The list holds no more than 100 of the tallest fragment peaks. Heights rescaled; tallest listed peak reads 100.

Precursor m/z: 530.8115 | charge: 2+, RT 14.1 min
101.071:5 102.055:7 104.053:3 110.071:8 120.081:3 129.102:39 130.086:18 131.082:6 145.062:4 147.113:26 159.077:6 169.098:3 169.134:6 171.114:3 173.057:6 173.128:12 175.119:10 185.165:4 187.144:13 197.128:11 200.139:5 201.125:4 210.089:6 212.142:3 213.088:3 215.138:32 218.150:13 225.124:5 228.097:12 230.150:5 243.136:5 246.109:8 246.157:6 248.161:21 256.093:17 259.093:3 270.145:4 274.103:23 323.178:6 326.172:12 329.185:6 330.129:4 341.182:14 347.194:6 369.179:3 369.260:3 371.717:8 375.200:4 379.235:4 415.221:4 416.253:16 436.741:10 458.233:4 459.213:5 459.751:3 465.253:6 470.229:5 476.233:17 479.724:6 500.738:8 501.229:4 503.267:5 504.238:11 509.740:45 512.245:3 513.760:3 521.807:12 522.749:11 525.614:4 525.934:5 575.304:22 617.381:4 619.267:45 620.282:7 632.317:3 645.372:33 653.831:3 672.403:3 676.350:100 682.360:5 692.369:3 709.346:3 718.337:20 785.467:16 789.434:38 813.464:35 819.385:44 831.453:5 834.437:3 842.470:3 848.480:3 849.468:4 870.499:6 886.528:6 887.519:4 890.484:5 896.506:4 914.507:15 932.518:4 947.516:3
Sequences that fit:
* IVRFEPATK - 99%
Molecular formula: C49H81N13O13
Mass error: +0.7 ppm
Matched intensity: 26%
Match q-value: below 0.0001
Source protein: Signal peptidase I (Amuc_1465, B2UL14)
Peak identities: E immonium (102.06), F immonium (120.08), y1-H2O (129.10), y1-NH3 (130.09), y1 (147.11), a2 (185.17), y2-H2O (230.15), y2 (248.16), b3 (369.26), b6^2+ (371.72), y4 (416.25), prec-H2O^2+ (521.81), a5 (617.38), b5 (645.37), y6 (692.37), a7 (785.47), b7 (813.46), b8-H2O (896.51), b8 (914.51), y8 (947.52)
Likely co-fragmented peptide: EITVDEEAR (2+, m/z 531.26): y1 (175.12), b2 (243.14), y2 (246.16), y3 (375.20), y4 (504.24), y5 (619.27), y6 (718.34), y7 (819.39)

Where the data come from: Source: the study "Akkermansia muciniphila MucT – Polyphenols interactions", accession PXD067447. The sample under study is from Akkermansia muciniphila ATCC BAA-835. Sample details: strain: MucT (ATCC BAA-835); material: cells; medium: basal medium; treatment: vehicle control; time: 21 h. The sample was digested using trypsin. Precursors were fragmented using HCD; instrument: Orbitrap Exploris 480.